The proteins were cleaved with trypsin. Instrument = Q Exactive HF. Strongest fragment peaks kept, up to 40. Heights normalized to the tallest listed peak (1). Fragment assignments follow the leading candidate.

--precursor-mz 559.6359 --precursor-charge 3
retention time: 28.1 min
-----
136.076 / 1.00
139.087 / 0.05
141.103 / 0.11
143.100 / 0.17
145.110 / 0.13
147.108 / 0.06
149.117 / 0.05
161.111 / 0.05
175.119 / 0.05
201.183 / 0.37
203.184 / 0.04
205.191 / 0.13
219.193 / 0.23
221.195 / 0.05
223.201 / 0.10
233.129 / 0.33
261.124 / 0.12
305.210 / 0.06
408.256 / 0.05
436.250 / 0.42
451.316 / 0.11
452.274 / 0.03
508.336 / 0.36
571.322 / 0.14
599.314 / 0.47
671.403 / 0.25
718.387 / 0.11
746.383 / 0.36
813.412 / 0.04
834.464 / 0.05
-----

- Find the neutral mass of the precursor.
  1675.886 Da. Working: subtract the proton mass 1.00728 from the m/z, then multiply by 3.

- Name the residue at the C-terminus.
  Residue: lysine (K).

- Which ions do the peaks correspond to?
  * 451.316 = y1
* 508.336 = y2
* 671.403 = y3
* 834.464 = y4
* 436.250 = b1
* 599.314 = b2
* 746.383 = b3
* 408.256 = a1
* 571.322 = a2
* 718.387 = a3
* 233.129 = internal-PY-28
* 261.124 = internal-PY
* 136.076 = immonium Y
* 305.210 = cleaved tag

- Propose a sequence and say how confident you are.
  [iTRAQ8plex]-MYFPYYGK[iTRAQ8plex] (99%)

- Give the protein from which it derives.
  Sodium/potassium-transporting ATPase subunit beta (A0A3Q1F2J2), residues 214 to 221.

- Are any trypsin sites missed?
  The peptide contains none.

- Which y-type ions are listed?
  y1, y2, y3 and y4.

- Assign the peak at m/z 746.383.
  m/z 746.383 is b3: the first 3 residues (MYF), charge 1+.